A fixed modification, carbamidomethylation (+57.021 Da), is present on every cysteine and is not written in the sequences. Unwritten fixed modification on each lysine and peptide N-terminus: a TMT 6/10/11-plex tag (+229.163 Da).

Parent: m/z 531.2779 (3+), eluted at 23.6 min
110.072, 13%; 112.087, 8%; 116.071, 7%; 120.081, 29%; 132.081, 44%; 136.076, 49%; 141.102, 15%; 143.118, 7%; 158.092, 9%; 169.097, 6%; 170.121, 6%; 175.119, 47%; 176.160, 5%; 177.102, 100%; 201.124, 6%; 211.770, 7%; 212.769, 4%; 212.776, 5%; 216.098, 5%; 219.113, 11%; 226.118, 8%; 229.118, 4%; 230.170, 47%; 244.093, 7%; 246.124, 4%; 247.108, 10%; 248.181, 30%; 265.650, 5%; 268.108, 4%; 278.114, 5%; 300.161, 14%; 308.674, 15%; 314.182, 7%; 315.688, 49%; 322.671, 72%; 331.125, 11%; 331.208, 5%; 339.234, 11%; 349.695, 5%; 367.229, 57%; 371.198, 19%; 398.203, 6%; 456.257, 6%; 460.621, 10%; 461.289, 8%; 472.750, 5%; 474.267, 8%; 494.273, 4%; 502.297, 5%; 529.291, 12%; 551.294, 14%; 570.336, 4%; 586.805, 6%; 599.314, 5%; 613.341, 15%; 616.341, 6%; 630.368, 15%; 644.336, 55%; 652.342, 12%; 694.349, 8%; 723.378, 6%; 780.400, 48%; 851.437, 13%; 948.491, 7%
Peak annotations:
imm. H: 110.072
imm. R-NH3: 112.087
imm. Y: 136.076
internal PA-CO: 141.102
y1-NH3: 158.092
internal PA: 169.097
y1: 175.119
internal PAG: 226.118
whole tag: 230.170
b2²⁺: 265.650
internal YN: 278.114
y3-NH3: 314.182
b3²⁺: 322.671
y3: 331.208
a1: 339.234
b1: 367.229
b4²⁺: 371.198
b5-NH3²⁺: 398.203
y4: 494.273
a2: 502.297
y5: 551.294
a3: 616.341
b3: 644.336
y6: 652.342
y7: 723.378
y8: 780.400
y9: 851.437
y10: 948.491
Match: HYNPAGATGYGVR, probability 99%
Calculated mass: 1590.8106 Da
Precursor mass error: +0.8 ppm
Explained intensity: 53%
Bonds covered: 11 of 12
Precursor neutral mass: 1590.812 Da

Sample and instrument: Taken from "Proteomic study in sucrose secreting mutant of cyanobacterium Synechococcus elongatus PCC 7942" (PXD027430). Sample from Synechococcus elongatus PCC 7942 = FACHB-805. Proteomic analysis of a Synechococcus elongatus PCC 7942 strain engineered for inducible sucrose secretion, to see how sucrose export changes the proteome. Samples were TMT-labelled and pooled, so the single run holds several conditions mixed together. Conditions of this sample: strain: PCC 7942. The sample was digested using trypsin. The instrument in this experiment was Q Exactive HF.